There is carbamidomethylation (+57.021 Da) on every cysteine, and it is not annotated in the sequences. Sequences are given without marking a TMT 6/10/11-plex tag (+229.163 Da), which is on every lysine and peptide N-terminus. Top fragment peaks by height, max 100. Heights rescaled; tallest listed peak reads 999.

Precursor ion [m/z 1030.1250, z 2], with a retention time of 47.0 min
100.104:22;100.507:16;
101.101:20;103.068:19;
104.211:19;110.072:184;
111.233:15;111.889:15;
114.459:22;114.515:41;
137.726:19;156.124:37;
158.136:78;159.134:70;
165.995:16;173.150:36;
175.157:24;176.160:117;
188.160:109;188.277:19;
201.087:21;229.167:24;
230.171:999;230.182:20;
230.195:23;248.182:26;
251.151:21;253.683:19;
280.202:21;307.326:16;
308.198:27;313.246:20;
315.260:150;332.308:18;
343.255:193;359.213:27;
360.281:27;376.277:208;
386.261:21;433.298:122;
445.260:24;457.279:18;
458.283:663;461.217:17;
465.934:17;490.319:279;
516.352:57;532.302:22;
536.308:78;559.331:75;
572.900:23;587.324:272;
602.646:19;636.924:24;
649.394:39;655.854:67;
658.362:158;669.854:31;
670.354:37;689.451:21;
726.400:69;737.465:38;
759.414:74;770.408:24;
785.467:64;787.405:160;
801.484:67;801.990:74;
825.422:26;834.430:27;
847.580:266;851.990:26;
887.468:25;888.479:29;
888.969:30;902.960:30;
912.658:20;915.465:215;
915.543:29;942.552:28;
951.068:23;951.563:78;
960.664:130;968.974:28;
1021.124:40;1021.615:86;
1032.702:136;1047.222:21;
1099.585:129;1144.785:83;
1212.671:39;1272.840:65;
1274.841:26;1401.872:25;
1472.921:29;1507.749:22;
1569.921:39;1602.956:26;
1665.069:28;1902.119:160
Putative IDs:
#1 LDEAEQLALKGGK, probability 0.50
#2 LDEAEQIALKGGK, probability 0.50
Leucine and isoleucine cannot be told apart here.
Neutral mass: 2058.235 Da
Peak labels for the first candidate: int(EA) = 201.087; cleaved tag = 230.171; a1 = 315.260; b1 = 343.255; y1 = 376.277; y2 = 433.298; b2 = 458.283; y3 = 490.319; y6++ = 516.352; a3 = 559.331; y7++ = 572.900; b3 = 587.324; y8++ = 636.924; b4 = 658.362; a5 = 759.414; b10++ = 785.467; b5 = 787.405; y11++ = 801.484; y11++ iso1 = 801.990; y4 = 847.580; a6 = 887.468; b6 = 915.465; y5 = 960.664; parent-H2O++ = 1021.124; parent-NH3++ = 1021.615; b8 = 1099.585; y7 = 1144.785; b9 = 1212.671; y8 = 1272.840; y10 = 1472.921; b10 = 1569.921

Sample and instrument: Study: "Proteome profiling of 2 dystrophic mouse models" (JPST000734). The material is from Mus musculus. Experimental condition: strain: C57BL/6 background; material: tibialis anterior muscle; health: mixed: healthy and Duchenne muscular dystrophy models; time: 80 weeks of age; multiplexed genotypes: wild type, mdx, mdx52 (3 mice each); fraction: IEF fraction 66. The protein sample was treated with trypsin for digestion. Mass spectrometer Q Exactive, fragmentation HCD.